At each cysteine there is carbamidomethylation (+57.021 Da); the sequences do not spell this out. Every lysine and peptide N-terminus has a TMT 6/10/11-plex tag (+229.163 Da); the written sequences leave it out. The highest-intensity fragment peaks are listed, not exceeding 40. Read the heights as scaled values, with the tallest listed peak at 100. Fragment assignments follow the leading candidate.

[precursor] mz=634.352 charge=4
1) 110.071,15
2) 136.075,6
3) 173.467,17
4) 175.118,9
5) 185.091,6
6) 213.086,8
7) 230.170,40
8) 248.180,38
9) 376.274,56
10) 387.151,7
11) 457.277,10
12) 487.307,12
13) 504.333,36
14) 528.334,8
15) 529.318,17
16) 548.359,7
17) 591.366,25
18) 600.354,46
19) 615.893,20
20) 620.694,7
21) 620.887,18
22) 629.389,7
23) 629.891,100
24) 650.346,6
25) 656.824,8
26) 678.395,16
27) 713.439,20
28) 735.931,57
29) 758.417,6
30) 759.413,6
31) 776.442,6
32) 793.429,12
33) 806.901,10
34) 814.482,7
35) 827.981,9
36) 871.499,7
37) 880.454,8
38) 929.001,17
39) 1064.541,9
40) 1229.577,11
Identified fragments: 629.891 b8^2 | 735.931 b10^2 | 376.274 y1 | 600.354 b4 | 230.170 intact tag | 504.333 y2 | 591.366 y3 | 713.439 b5 | 620.887 b8-18^2 | 929.001 b14^2 | 529.318 b3 | 678.395 y4 | 793.429 y5 | 487.307 y2-17 | 827.981 b12^2 | 1064.541 y8 | 880.454 y6 | 213.086 int(PD) | 387.151 int(DPSS) | 814.482 b6 | 185.091 int(PS)
Best match: EVAALTSKPDPSSDSSQK
Probability correct: 0.99
Mods: only the fixed ones
Bond coverage: 12 of 17
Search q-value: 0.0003
Neutral mass: 2533.379 Da
Order not fixed by the main ion series: E1-A3, S7-K8, P9-D10, P11-S12

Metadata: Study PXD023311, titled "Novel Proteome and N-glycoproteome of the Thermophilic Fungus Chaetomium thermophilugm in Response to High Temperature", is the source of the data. The sample is from Thermochaetoides thermophila. Conditions of this sample: strain: CGMCC 3.17990; material: mycelium; medium: CCM medium; time: 3 days growth; temperature: 30, 50 and 55 °C mixed in one TMT set; fraction: 17. Proteins were digested with trypsin. Setup: Q Exactive Plus, HCD.